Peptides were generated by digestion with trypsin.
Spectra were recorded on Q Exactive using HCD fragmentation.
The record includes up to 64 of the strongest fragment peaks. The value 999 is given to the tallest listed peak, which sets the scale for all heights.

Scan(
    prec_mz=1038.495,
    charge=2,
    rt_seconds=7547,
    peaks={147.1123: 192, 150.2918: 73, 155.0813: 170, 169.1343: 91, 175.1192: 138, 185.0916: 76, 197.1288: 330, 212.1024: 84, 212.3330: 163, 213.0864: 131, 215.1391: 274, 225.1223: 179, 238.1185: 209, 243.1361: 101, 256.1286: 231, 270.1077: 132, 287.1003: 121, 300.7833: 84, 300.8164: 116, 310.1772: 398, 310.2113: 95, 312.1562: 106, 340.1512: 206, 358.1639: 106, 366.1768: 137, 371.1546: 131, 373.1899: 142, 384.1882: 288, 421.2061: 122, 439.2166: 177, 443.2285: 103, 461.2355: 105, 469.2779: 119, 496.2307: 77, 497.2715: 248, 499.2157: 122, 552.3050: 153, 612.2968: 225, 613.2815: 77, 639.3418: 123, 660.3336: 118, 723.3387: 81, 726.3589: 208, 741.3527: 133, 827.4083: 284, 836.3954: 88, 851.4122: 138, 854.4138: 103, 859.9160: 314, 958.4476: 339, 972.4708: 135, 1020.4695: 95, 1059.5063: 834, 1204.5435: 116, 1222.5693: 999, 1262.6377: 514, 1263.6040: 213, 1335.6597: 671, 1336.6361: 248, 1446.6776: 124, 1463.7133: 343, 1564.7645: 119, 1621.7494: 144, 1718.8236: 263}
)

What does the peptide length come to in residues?
The peptide is 18 residues long.

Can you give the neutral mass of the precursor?
2074.975 Da, from (m/z − 1.00728) × 2.

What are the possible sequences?
EIDPGTQLYTMTSSLEYK
Certainty: 99%

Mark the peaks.
m/z 147.11: y1
m/z 155.08: internal-PG
m/z 185.09: internal-DP-CO
m/z 213.09: internal-DP
m/z 215.14: a2
m/z 225.12: b2-H2O
m/z 238.12: internal-PGT-H2O
m/z 243.14: b2
m/z 256.13: internal-PGT
m/z 270.11: internal-DPG
m/z 310.18: y2
m/z 340.15: b3-H2O
m/z 358.16: b3
m/z 371.15: internal-DPGT
m/z 384.19: internal-PGTQ
m/z 421.21: y3-H2O
m/z 439.22: y3
m/z 497.27: internal-PGTQL
m/z 552.31: y4
m/z 613.28: b6
m/z 639.34: y5
m/z 660.33: internal-PGTQLY
m/z 723.34: b7-H2O
m/z 726.36: y6
m/z 741.35: b7
m/z 827.41: y7
m/z 851.41: y15-NH3++
m/z 854.41: b8
m/z 859.92: y15++
m/z 958.45: y8
m/z 1059.51: y9
m/z 1204.54: y10-H2O
m/z 1222.57: y10
m/z 1335.66: y11
m/z 1446.68: y12-NH3
m/z 1463.71: y12
m/z 1564.76: y13
m/z 1621.75: y14
m/z 1718.82: y15